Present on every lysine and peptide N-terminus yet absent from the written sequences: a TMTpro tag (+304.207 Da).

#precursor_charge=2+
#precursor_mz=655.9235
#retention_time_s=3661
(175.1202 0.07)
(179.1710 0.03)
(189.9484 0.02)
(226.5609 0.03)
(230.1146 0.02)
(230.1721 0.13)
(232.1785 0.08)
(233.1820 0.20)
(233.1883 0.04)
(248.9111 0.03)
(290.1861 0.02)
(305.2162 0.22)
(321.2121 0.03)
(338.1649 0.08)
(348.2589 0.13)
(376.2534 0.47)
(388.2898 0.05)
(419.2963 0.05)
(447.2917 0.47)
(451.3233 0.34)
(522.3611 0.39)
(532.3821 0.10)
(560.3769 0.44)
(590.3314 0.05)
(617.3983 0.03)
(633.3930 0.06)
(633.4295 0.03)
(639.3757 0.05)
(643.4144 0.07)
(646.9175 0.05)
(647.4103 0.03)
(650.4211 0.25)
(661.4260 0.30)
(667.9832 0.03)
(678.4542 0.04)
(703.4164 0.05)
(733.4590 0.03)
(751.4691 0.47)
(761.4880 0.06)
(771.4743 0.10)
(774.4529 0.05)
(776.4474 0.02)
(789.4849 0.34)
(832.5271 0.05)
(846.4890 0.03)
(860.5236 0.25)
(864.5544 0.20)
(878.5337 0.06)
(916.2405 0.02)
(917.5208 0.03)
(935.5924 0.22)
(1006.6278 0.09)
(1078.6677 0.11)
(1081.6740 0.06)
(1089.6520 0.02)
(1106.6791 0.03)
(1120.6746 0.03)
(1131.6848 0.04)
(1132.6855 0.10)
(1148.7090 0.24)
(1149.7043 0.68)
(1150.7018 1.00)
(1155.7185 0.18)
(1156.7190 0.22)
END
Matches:
#1 AALTQAK: 0.99
Mods: only the fixed ones; Elemental formula: C46[13C]14H105N11[15N]4O16; Calculated monoisotopic mass: 1309.8215 Da; Measured neutral mass: 1309.832 Da
Fragment annotation: 230.1146 internal TQ, 305.2162 whole tag, 348.2589 a1, 376.2534 b1, 419.2963 a2, 447.2917 b2, 451.3233 y1, 522.3611 y2, 532.3821 a3, 560.3769 b3, 633.3930 y3-NH3, 633.4295 a4, 643.4144 b4-H2O, 646.9175 parent-H2O^2+, 647.4103 parent-NH3^2+, 650.4211 y3, 661.4260 b4, 733.4590 y4-H2O, 751.4691 y4, 761.4880 a5, 771.4743 b5-H2O, 789.4849 b5, 832.5271 a6, 860.5236 b6, 864.5544 y5, 935.5924 y6

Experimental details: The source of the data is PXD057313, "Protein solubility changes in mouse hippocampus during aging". The sample analysed here came from Mus musculus. The sample: run type: fraction series; material: hippocampus; fraction: 8. Protease used: trypsin. Acquired on Orbitrap Exploris 480 with HCD.